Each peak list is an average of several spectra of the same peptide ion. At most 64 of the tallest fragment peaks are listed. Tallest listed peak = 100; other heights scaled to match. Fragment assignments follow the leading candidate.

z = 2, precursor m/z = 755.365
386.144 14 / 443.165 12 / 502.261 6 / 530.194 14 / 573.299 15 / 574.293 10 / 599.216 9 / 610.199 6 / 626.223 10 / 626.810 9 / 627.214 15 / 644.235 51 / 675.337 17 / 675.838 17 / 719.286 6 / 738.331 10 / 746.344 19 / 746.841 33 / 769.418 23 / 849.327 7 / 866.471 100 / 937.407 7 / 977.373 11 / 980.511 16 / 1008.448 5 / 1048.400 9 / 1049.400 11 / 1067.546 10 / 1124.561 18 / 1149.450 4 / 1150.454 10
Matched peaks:
- 386.144: b(3)
- 443.165: b(4)
- 502.261: y(4)
- 530.194: b(5)
- 573.299: y(5)
- 574.293: y(5) isotope
- 626.223: b(6)-H2O
- 626.810: y(12)²⁺
- 627.214: b(6)-NH3
- 644.235: b(6)
- 675.337: y(13)²⁺
- 675.838: y(13)²⁺ isotope
- 746.344: precursor-H2O²⁺
- 746.841: precursor-NH3²⁺
- 769.418: y(7)
- 866.471: y(8)
- 937.407: b(9)
- 980.511: y(9)
- 1008.448: b(10)
- 1067.546: y(10)
- 1124.561: y(11)
Best hit: C[Carbamidomethyl]PQGSNPPVANNVR
Conf.: confident
Mods: carbamidomethylation on C1; Matched intensity: 84%; Bond coverage: 9 of 13; Residues the ladder does not order: P8-V9, N11-R14

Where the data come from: Species sampled: Zea mays. Precursor fragmentation: CID.